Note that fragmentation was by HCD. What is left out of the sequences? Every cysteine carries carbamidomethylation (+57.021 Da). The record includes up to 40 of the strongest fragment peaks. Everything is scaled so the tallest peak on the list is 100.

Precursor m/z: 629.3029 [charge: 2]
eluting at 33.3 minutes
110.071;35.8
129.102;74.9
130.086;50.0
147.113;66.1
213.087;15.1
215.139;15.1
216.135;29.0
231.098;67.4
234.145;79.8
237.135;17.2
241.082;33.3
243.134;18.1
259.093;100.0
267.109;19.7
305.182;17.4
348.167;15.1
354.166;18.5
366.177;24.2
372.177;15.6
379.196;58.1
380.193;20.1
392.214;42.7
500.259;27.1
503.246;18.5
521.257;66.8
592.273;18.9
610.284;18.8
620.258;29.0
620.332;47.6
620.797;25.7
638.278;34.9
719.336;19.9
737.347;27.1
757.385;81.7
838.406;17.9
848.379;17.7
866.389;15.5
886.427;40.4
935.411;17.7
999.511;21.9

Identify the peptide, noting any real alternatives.
EELEHVESASK [very strong]

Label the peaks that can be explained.
147.113 y1+, 234.145 y2+, 305.182 y3+, 392.214 y4+, 521.257 y5+, 757.385 y7+, 379.196 y7++, 886.427 y8+, 999.511 y9+, 500.259 y9++, 259.093 b2+, 372.177 b3+, 638.278 b5+, 737.347 b6+, 866.389 b7+, 129.102 y1-H2O+, 130.086 y1-NH3+, 216.135 y2-H2O+, 503.246 y5-H2O+, 241.082 b2-H2O+, 354.166 b3-H2O+, 719.336 b6-H2O+, 848.379 b7-H2O+, 935.411 b8-H2O+, 231.098 a2+, 610.284 a5+, 215.139 int. EL-CO, 237.135 int. HV, 243.134 int. EL, 267.109 int. EH, 348.167 int. EHV-H2O, 366.177 int. EHV, 380.193 int. LEH, 110.071 immonium H